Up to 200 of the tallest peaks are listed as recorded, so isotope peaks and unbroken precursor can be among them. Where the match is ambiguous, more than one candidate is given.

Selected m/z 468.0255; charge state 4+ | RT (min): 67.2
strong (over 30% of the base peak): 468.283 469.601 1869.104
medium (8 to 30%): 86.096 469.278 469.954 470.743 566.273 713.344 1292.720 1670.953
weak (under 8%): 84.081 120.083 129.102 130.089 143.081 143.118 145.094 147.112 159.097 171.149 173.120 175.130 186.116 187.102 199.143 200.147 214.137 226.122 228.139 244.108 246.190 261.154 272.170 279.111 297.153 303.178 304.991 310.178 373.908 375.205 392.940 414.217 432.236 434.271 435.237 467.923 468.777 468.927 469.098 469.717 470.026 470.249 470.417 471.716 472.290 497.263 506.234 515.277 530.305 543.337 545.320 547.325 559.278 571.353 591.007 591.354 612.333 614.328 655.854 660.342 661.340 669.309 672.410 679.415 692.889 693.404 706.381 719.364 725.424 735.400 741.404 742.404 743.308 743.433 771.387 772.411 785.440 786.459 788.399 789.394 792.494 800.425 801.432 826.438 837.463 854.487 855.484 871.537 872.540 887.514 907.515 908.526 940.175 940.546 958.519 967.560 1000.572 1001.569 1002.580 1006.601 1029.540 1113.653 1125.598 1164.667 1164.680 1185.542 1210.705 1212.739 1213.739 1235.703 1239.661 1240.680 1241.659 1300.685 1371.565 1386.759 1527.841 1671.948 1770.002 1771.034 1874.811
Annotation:
- y1, 147.112
- y7, 871.537
- y8, 1000.572
- y9, 1113.653
- y12^2, 692.889
- y14^2, 785.440
- y16, 1770.002
- b2, 199.143
- y1-H2O, 129.102
- a2, 171.149
- imm(K-NH3), 84.081
- imm(L/I), 86.096
- b2 13C, 200.147
- y7 13C, 872.540
- y8 13C, 1001.569
Sequence: VVTGKGDVLELNRDLIK
Chance of being right: 0.99
Other candidates: none
PTMs: none; Calculated mass: 1868.0731 Da; Precursor error: -0.1 ppm; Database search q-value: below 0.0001

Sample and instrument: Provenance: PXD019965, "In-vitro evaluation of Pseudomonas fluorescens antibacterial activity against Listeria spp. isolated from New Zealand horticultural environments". The specimen is from Pseudomonas fluorescens. Sample conditions: material: cells; medium: BHI broth; time: 24 h growth; extract: whole-cell lysate, tryptic digest. Proteins were cut into peptides with trypsin. Data were collected on TripleTOF 6600.